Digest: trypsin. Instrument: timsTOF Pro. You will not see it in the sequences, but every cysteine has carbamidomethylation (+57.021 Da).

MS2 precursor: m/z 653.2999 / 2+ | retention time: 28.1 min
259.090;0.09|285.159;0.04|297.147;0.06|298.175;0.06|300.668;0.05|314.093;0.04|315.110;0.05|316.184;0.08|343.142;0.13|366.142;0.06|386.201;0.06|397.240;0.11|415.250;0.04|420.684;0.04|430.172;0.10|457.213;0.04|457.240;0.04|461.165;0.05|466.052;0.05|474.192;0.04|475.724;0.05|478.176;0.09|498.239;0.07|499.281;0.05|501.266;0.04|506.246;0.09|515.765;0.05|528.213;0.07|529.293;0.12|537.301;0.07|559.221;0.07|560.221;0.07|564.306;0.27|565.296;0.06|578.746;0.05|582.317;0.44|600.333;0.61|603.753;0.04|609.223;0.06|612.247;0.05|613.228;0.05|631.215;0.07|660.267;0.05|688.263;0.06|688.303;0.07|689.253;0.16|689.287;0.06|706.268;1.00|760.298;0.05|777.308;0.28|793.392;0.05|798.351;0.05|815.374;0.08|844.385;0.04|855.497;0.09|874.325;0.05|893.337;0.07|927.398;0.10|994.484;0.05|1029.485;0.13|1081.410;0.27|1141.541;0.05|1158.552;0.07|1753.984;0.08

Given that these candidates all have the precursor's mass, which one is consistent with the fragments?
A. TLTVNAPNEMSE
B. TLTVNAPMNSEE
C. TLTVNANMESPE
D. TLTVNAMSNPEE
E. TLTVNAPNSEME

B = TLTVNAPMNSEE. Number of matched b and y ions: 8 for A, 10 for B, 7 for C, 8 for D and 8 for E.

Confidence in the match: 0.99
Explained peaks:
y4	478.176
y5	609.223
y6	706.268
y7	777.308
b3	316.184
b4	415.250
b5	529.293
b6	600.333
b10	1029.485
b11	1158.552
y2-H2O	259.090
y6-H2O	688.263
y6-NH3	689.253
y8-NH3	874.325
b3-H2O	298.175
b4-H2O	397.240
b6-H2O	582.317
b11-NH3	1141.541
int. PMN	343.142
int. TVNA	386.201
int. PMNS	430.172